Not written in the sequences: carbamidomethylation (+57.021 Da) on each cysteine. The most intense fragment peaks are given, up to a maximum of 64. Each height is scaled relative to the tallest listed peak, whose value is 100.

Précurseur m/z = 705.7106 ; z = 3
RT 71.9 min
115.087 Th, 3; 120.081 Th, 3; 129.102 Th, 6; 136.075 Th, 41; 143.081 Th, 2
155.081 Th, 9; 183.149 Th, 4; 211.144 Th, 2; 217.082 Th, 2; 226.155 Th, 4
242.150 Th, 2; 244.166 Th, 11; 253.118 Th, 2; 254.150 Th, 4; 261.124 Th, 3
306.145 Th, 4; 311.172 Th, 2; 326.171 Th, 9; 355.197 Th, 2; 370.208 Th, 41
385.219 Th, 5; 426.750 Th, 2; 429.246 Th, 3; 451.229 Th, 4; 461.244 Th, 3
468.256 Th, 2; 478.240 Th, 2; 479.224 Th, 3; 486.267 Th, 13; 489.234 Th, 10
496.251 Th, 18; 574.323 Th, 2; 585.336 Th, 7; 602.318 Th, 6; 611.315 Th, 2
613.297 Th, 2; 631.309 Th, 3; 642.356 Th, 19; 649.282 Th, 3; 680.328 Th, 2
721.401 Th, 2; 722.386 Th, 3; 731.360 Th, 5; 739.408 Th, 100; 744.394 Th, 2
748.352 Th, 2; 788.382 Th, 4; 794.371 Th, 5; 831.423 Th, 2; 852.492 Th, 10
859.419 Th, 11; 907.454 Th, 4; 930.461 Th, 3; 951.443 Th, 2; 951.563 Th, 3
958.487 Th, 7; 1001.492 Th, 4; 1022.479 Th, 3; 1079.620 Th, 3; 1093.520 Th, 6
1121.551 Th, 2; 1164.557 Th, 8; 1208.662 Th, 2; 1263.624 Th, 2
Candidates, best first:
* AAYPIDYIEGAVIPGVGGQPK (prob. 0.99)
PTMs: none
Monoisotopic mass: 2114.1048 Da
Error: +2.4 ppm
Explained intensity: 82%
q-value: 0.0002
Stretches of unproven order: P4-D6, G18-Q19, P20-K21
Fragment ions: a(2)+ 115.09, y(1)-H2O+ 129.10, imm. Y 136.08, b(2)+ 143.08, internal PG 155.08, internal PI-CO 183.15, internal PI 211.14, y(2)-H2O+ 226.16, y(2)+ 244.17, internal PGV 254.15, internal YP 261.12, b(3)+ 306.15, internal PGVG 311.17, internal PID 326.17, y(3)-NH3+ 355.20, y(8)++ 370.21, y(9)++ 426.75, y(4)+ 429.25, y(5)+ 486.27, internal YPID 489.23, internal PGVGGQ 496.25, y(6)+ 585.34, internal PIDYI 602.32, b(6)-H2O+ 613.30, b(6)+ 631.31, y(7)+ 642.36, y(8)-NH3+ 722.39, internal PIDYIE 731.36, y(8)+ 739.41, b(7)+ 794.37, y(9)+ 852.49, b(8)+ 907.45, y(10)+ 951.56, y(12)+ 1079.62, b(10)+ 1093.52, b(11)+ 1164.56, y(13)+ 1208.66, b(12)+ 1263.62

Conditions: Proteins were proteolysed with trypsin. MS/MS on Orbitrap Exploris 480, fragmentation by HCD.